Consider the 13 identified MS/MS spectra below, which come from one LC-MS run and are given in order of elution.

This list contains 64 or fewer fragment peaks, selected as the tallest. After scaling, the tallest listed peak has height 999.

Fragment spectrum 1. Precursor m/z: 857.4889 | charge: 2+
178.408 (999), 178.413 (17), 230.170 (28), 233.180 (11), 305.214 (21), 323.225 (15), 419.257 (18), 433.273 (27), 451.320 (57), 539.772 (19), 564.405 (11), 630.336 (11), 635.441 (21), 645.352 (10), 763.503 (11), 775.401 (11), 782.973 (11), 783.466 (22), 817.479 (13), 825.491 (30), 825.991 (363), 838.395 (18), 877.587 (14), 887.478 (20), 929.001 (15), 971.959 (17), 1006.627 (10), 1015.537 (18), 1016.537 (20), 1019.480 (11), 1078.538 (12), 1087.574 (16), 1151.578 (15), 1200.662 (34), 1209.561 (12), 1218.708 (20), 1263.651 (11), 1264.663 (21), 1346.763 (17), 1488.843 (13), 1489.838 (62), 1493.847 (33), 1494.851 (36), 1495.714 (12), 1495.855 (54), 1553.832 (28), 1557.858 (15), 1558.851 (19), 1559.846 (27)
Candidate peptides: {"[+304.2071]-QM[+15.9949]EELQALK[+304.2071]": "90%"}
Peaks accounted for: 451.32 -> y1 | 564.41 -> y2 | 635.44 -> y3 | 763.50 -> y4 | 433.27 -> b1 | 838.40 -> b4 | 1263.65 -> b8 | 645.35 -> b3-CH4SO | 887.48 -> b5-CH4SO | 1015.54 -> b6-CH4SO | 825.49 -> parent-CH4SO++ | 305.21 -> intact tag | 1016.54 -> b6-CH4SO M+1

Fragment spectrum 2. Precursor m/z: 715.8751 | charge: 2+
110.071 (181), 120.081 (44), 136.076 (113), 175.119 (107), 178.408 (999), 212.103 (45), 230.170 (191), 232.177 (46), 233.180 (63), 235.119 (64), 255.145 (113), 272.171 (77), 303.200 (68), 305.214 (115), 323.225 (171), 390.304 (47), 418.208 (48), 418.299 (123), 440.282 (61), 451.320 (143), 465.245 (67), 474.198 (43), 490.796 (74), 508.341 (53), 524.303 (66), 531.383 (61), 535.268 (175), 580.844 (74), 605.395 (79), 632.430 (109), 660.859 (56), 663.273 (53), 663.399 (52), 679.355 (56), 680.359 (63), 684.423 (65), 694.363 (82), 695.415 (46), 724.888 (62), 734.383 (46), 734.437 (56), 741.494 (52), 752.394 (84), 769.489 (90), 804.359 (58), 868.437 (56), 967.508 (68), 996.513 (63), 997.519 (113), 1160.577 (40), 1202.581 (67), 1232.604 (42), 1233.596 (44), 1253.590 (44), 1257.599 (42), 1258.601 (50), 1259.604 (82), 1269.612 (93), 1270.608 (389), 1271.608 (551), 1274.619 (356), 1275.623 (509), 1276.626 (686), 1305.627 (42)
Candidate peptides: {"[+304.2071]-C[+57.0215]VSTPFYPR": "90%"}
Peaks accounted for: 175.12 -> y1 | 272.17 -> y2 | 679.36 -> y5 | 465.25 -> b1 | 752.39 -> b4 | 996.51 -> b6 | 255.15 -> y2-NH3 | 418.21 -> y3-NH3 | 734.38 -> b4-H2O | 120.08 -> F immonium | 136.08 -> Y immonium | 305.21 -> intact tag

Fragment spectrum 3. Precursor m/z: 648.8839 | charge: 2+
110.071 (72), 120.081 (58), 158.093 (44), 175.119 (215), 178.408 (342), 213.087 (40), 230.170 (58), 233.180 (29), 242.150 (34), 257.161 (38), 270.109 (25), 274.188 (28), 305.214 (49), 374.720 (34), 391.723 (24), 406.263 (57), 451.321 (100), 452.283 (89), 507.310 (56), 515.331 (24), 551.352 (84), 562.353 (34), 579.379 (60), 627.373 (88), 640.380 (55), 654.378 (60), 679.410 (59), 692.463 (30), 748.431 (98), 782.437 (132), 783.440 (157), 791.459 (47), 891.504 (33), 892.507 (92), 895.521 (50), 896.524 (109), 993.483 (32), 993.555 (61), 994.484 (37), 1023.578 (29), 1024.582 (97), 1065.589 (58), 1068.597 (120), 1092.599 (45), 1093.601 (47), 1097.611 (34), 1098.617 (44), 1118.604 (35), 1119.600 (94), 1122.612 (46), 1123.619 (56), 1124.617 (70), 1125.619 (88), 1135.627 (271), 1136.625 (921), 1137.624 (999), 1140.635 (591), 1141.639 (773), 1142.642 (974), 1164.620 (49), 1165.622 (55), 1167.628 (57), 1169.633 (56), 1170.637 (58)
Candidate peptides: {"[+304.2071]-TTFQLQVR": "90%"}
Peaks accounted for: 175.12 -> y1 | 274.19 -> y2 | 515.33 -> y4 | 891.50 -> y7 | 406.26 -> b1 | 507.31 -> b2 | 654.38 -> b3 | 782.44 -> b4 | 895.52 -> b5 | 1023.58 -> b6 | 158.09 -> y1-NH3 | 257.16 -> y2-NH3 | 120.08 -> F immonium | 305.21 -> intact tag

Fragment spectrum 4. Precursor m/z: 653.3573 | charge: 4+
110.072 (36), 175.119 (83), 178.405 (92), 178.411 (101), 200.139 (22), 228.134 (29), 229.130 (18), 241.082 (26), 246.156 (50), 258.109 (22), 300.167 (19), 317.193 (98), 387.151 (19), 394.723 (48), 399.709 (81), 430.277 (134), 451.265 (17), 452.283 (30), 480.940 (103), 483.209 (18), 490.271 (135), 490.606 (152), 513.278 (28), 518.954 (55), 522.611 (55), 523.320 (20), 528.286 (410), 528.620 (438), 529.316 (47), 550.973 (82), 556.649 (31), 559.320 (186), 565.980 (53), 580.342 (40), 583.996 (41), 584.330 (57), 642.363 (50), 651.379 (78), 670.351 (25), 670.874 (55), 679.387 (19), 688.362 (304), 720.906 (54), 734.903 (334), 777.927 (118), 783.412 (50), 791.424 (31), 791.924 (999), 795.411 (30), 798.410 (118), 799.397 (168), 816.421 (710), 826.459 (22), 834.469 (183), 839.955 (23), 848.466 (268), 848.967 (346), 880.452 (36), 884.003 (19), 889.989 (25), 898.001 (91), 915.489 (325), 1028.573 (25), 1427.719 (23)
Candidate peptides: {"[+304.2071]-FAGAHLRPEGQNLVQEELAAR": "99%"}
Peaks accounted for: 175.12 -> y1 | 246.16 -> y2 | 317.19 -> y3 | 430.28 -> y4 | 559.32 -> y5 | 688.36 -> y6 | 816.42 -> y7 | 915.49 -> y8 | 1028.57 -> y9 | 452.28 -> b1 | 523.32 -> b2 | 580.34 -> b3 | 651.38 -> b4 | 394.72 -> b5++ | 451.27 -> b6++ | 529.32 -> b7++ | 642.36 -> b9++ | 670.87 -> b10++ | 734.90 -> b11++ | 490.27 -> b11+++ | 791.92 -> b12++ | 528.29 -> b12+++ | 848.47 -> b13++ | 565.98 -> b13+++ | 898.00 -> b14++ | 229.13 -> y2-NH3 | 300.17 -> y3-NH3 | 670.35 -> y6-H2O | 798.41 -> y7-H2O | 799.40 -> y7-NH3 | 399.71 -> y7-H2O++ | 783.41 -> b12-NH3++ | 839.96 -> b13-NH3++ | 200.14 -> internal NL-CO | 228.13 -> internal NL | 258.11 -> internal QE | 387.15 -> internal QEE | 110.07 -> H immonium | 490.61 -> b11+++ M+1 | 528.62 -> b12+++ M+1 | 848.97 -> b13++ M+1

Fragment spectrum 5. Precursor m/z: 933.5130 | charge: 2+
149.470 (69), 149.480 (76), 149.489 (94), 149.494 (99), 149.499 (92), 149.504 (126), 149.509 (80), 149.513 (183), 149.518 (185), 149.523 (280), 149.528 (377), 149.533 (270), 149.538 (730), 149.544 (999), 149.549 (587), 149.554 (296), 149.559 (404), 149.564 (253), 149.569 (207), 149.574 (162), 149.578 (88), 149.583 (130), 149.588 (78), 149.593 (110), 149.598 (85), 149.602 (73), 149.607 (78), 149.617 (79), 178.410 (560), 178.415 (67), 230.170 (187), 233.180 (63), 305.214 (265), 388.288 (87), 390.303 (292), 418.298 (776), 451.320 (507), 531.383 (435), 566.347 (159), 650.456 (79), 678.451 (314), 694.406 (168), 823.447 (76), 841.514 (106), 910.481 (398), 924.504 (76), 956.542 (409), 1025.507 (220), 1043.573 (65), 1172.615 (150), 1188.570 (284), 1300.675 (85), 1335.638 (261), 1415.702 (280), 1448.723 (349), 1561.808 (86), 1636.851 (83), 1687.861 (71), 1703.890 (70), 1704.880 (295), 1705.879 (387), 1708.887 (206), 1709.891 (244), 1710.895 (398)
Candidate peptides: {"[+304.2071]-ILFYDSEQDK[+304.2071]": "99%"}
Peaks accounted for: 451.32 -> y1 | 566.35 -> y2 | 694.41 -> y3 | 823.45 -> y4 | 910.48 -> y5 | 1025.51 -> y6 | 1188.57 -> y7 | 1335.64 -> y8 | 1448.72 -> y9 | 418.30 -> b1 | 531.38 -> b2 | 678.45 -> b3 | 841.51 -> b4 | 956.54 -> b5 | 1043.57 -> b6 | 1172.62 -> b7 | 1300.68 -> b8 | 1415.70 -> b9 | 390.30 -> a1 | 650.46 -> a3 | 924.50 -> parent-H2O++ | 305.21 -> intact tag

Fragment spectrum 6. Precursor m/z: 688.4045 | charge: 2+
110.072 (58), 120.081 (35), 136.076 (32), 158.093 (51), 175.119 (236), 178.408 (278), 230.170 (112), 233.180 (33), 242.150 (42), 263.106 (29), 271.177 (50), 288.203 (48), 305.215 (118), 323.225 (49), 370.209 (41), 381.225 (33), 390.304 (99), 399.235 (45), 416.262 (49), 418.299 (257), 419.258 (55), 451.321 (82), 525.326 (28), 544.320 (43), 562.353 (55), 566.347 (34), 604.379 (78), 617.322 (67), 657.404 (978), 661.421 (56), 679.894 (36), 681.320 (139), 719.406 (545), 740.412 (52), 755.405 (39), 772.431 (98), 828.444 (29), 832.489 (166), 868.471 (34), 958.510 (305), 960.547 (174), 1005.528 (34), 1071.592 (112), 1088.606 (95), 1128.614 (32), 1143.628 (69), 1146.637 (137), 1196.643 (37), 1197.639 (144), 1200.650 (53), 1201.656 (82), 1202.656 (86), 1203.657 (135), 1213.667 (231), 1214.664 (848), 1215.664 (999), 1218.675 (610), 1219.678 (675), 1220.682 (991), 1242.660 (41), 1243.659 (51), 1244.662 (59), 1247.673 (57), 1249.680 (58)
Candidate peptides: {"[+304.2071]-LWDLQQLR": "99%"}
Peaks accounted for: 175.12 -> y1 | 288.20 -> y2 | 416.26 -> y3 | 544.32 -> y4 | 657.40 -> y5 | 772.43 -> y6 | 958.51 -> y7 | 418.30 -> b1 | 604.38 -> b2 | 719.41 -> b3 | 832.49 -> b4 | 960.55 -> b5 | 1088.61 -> b6 | 158.09 -> y1-NH3 | 271.18 -> y2-NH3 | 399.24 -> y3-NH3 | 755.41 -> y6-NH3 | 390.30 -> a1 | 679.89 -> parent-NH3++ | 370.21 -> internal LQQ | 305.22 -> intact tag

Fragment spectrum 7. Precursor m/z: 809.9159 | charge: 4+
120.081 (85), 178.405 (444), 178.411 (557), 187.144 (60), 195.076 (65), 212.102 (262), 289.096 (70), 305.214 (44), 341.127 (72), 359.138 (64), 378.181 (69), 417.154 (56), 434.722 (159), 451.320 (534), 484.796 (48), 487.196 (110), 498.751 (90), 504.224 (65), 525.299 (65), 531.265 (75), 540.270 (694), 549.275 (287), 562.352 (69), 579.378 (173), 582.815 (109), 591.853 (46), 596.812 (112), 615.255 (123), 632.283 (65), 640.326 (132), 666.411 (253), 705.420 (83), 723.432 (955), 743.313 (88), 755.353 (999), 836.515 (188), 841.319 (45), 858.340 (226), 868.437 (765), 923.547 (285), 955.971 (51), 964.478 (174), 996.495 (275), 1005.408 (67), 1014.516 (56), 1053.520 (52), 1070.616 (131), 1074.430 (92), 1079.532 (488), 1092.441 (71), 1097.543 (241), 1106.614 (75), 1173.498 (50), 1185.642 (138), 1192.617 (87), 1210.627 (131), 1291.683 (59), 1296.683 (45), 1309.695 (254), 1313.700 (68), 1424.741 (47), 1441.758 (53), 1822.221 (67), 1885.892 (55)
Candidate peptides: {"[+304.2071]-GYDDLQTIVPTC[+57.0215]QQQDFSIGSQK[+304.2071]": "99%"}
Peaks accounted for: 451.32 -> y1 | 579.38 -> y2 | 666.41 -> y3 | 723.43 -> y4 | 836.52 -> y5 | 923.55 -> y6 | 1070.62 -> y7 | 1185.64 -> y8 | 1313.70 -> y9 | 1441.76 -> y10 | 964.48 -> y14++ | 525.30 -> b2 | 640.33 -> b3 | 755.35 -> b4 | 868.44 -> b5 | 996.50 -> b6 | 1097.54 -> b7 | 1210.63 -> b8 | 1309.70 -> b9 | 562.35 -> y2-NH3 | 705.42 -> y4-H2O | 1296.68 -> y9-NH3 | 1424.74 -> y10-NH3 | 955.97 -> y14-NH3++ | 1079.53 -> b7-H2O | 1192.62 -> b8-H2O | 1291.68 -> b9-H2O | 289.10 -> internal C[+57.0215]Q | 341.13 -> internal PTC[+57.0215]-H2O | 359.14 -> internal PTC[+57.0215] | 417.15 -> internal C[+57.0215]QQ | 487.20 -> internal PTC[+57.0215]Q | 615.26 -> internal PTC[+57.0215]QQ | 743.31 -> internal PTC[+57.0215]QQQ | 120.08 -> F immonium | 305.21 -> intact tag

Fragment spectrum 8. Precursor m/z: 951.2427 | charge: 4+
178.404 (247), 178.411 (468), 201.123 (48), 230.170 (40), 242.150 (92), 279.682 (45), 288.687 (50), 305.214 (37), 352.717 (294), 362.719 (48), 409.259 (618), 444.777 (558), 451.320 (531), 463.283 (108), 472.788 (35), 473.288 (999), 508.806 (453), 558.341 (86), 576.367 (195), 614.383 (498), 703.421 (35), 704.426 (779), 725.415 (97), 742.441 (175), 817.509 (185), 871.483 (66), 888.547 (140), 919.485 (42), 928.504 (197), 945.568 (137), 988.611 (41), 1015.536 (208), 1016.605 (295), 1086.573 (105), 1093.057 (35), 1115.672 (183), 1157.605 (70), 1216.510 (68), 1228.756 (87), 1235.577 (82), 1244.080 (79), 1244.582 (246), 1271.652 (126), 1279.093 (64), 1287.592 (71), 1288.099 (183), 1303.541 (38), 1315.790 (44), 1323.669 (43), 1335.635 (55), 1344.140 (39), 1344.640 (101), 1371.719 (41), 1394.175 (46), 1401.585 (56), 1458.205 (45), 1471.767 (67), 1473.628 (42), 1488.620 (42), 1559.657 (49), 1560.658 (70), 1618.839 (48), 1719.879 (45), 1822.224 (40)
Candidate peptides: {"[+304.2071]-GTLQLAGAVISPSDEDSHTFTVNAASGEQYK[+304.2071]": "99%"}
Peaks accounted for: 451.32 -> y1 | 614.38 -> y2 | 742.44 -> y3 | 871.48 -> y4 | 928.50 -> y5 | 1015.54 -> y6 | 1086.57 -> y7 | 1157.61 -> y8 | 1271.65 -> y9 | 1471.77 -> y11 | 1618.84 -> y12 | 1719.88 -> y13 | 1244.08 -> y20++ | 1287.59 -> y21++ | 1344.14 -> y22++ | 463.28 -> b2 | 576.37 -> b3 | 704.43 -> b4 | 817.51 -> b5 | 888.55 -> b6 | 945.57 -> b7 | 1016.61 -> b8 | 1115.67 -> b9 | 1228.76 -> b10 | 1315.79 -> b11 | 725.42 -> y3-NH3 | 1235.58 -> y20-NH3++ | 1279.09 -> y21-NH3++ | 1335.64 -> y22-NH3++ | 988.61 -> a8 | 201.12 -> internal IS | 242.15 -> internal LQ | 305.21 -> intact tag | 1288.10 -> y21++ M+1 | 1344.64 -> y22++ M+1

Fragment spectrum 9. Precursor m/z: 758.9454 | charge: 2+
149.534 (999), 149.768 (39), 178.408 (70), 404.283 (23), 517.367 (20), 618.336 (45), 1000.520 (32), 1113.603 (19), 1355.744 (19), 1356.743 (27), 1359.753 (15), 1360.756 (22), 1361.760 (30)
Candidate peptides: {"[+304.2071]-VLPAVDGSIWR": "90%"}
Peaks accounted for: 618.34 -> y5 | 1000.52 -> y9 | 1113.60 -> y10 | 404.28 -> b1 | 517.37 -> b2

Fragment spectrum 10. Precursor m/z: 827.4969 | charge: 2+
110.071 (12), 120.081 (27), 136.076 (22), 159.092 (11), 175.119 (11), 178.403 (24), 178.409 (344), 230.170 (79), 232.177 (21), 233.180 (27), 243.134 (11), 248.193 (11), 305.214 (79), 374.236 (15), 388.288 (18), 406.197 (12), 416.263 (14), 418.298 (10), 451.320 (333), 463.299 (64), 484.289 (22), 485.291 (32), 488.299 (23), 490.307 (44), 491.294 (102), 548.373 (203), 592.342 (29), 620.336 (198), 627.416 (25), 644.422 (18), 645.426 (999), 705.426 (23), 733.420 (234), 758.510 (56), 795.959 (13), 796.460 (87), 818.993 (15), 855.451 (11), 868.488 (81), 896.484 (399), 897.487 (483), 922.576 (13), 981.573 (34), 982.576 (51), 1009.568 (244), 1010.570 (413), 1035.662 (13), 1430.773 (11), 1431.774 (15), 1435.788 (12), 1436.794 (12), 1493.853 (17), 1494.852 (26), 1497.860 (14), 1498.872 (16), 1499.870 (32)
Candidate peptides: {"[+304.2071]-WELYIPPK[+304.2071]": "99%"}
Peaks accounted for: 451.32 -> y1 | 548.37 -> y2 | 645.43 -> y3 | 758.51 -> y4 | 491.29 -> b1 | 620.34 -> b2 | 733.42 -> b3 | 896.48 -> b4 | 1009.57 -> b5 | 627.42 -> y3-H2O | 463.30 -> a1 | 592.34 -> a2 | 705.43 -> a3 | 868.49 -> a4 | 981.57 -> a5 | 243.13 -> internal EL | 406.20 -> internal ELY | 136.08 -> Y immonium | 159.09 -> W immonium | 305.21 -> intact tag

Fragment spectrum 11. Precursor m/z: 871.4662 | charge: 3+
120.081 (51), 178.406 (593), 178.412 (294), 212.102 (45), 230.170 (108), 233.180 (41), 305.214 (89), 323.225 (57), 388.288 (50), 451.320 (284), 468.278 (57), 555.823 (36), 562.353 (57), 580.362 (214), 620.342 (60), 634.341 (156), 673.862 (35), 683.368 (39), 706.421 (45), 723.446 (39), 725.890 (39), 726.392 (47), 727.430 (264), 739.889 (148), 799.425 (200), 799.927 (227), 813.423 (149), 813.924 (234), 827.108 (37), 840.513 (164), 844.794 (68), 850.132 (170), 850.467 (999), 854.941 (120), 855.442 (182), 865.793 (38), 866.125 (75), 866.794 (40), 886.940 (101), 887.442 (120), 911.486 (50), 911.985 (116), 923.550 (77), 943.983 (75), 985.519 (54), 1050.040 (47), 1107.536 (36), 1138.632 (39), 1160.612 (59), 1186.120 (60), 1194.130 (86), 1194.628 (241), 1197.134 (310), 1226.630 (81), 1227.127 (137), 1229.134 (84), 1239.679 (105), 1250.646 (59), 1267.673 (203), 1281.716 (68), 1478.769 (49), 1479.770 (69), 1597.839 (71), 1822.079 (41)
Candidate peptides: {"[+304.2071]-YVRPGGGFEPNFM[+15.9949]LFEK[+304.2071]": "99%"}
Peaks accounted for: 451.32 -> y1 | 580.36 -> y2 | 727.43 -> y3 | 840.51 -> y4 | 468.28 -> b1 | 723.45 -> b3 | 1138.63 -> b8 | 1267.67 -> b9 | 634.34 -> b9++ | 1478.77 -> b11 | 739.89 -> b11++ | 813.42 -> b12++ | 886.94 -> b13++ | 562.35 -> y2-H2O | 923.55 -> y5-CH4SO | 1281.72 -> y8-CH4SO | 706.42 -> b3-NH3 | 1250.65 -> b9-NH3 | 673.86 -> b10-H2O++ | 1239.68 -> a9 | 850.13 -> parent-CH4SO+++ | 865.79 -> parent-NH3+++ | 212.10 -> internal PGG | 120.08 -> F immonium | 305.21 -> intact tag | 813.92 -> b12++ M+1 | 866.13 -> parent-NH3+++ M+1 | 887.44 -> b13++ M+1 | 1479.77 -> b11 M+1

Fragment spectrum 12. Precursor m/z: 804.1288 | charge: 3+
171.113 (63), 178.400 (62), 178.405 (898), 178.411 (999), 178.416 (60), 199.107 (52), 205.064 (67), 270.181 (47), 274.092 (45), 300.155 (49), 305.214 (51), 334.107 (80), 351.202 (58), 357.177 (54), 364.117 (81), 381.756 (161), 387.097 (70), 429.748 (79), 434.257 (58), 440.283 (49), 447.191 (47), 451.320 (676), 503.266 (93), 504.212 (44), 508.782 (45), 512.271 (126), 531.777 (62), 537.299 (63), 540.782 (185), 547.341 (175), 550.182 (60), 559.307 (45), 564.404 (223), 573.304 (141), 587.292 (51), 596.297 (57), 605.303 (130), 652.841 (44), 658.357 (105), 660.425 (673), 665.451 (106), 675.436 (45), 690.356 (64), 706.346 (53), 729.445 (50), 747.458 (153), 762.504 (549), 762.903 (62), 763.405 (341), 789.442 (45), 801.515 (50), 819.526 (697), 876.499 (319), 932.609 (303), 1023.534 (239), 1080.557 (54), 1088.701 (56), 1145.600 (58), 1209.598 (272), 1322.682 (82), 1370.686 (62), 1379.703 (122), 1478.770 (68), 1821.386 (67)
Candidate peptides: {"[+304.2071]-EIISEM[+15.9949]GELGVLGPTIK[+304.2071]": "99%"}
Peaks accounted for: 451.32 -> y1 | 564.40 -> y2 | 665.45 -> y3 | 762.50 -> y4 | 381.76 -> y4++ | 819.53 -> y5 | 932.61 -> y6 | 1088.70 -> y8 | 434.26 -> b1 | 547.34 -> b2 | 660.43 -> b3 | 747.46 -> b4 | 876.50 -> b5 | 1023.53 -> b6 | 1080.56 -> b7 | 1209.60 -> b8 | 1322.68 -> b9 | 1379.70 -> b10 | 1478.77 -> b11 | 801.52 -> y5-H2O | 729.45 -> b4-H2O | 1145.60 -> b8-CH4SO | 171.11 -> internal LG | 199.11 -> internal PT | 205.06 -> internal M[+15.9949]G | 270.18 -> internal LGV | 300.16 -> internal GEL | 334.11 -> internal EM[+15.9949]G | 357.18 -> internal GELG | 364.12 -> internal SEM[+15.9949] | 447.19 -> internal M[+15.9949]GEL | 305.21 -> intact tag

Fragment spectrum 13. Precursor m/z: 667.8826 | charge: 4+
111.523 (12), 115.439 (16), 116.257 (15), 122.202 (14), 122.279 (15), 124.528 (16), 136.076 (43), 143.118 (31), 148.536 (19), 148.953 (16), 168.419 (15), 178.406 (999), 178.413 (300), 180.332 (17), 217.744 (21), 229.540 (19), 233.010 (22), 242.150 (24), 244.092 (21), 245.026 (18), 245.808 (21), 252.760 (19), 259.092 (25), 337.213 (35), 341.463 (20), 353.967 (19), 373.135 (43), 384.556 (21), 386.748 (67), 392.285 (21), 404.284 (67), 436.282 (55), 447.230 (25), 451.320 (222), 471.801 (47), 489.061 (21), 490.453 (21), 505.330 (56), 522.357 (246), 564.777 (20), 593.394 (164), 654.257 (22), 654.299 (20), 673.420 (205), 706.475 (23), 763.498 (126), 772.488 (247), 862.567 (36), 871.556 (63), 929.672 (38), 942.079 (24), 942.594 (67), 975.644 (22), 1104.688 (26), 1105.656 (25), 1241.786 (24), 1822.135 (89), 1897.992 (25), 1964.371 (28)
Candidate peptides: {"[+304.2071]-VTPAVVAYSENEEIVGLAAK[+304.2071]": "99%"}
Peaks accounted for: 451.32 -> y1 | 522.36 -> y2 | 593.39 -> y3 | 706.48 -> y4 | 763.50 -> y5 | 862.57 -> y6 | 975.64 -> y7 | 1104.69 -> y8 | 404.28 -> b1 | 505.33 -> b2 | 673.42 -> b4 | 772.49 -> b5 | 871.56 -> b6 | 942.59 -> b7 | 1105.66 -> b8 | 242.15 -> internal GLA | 244.09 -> internal EN | 259.09 -> internal EE | 373.14 -> internal ENE | 136.08 -> Y immonium

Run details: The biological material was derived from Homo sapiens. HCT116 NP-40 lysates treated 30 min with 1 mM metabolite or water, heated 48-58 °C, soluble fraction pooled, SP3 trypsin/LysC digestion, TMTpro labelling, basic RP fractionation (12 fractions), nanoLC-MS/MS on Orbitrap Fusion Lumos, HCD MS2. Proteins were subjected to digestion with trypsin. Recorded with HCD fragmentation (instrument: Orbitrap Fusion Lumos).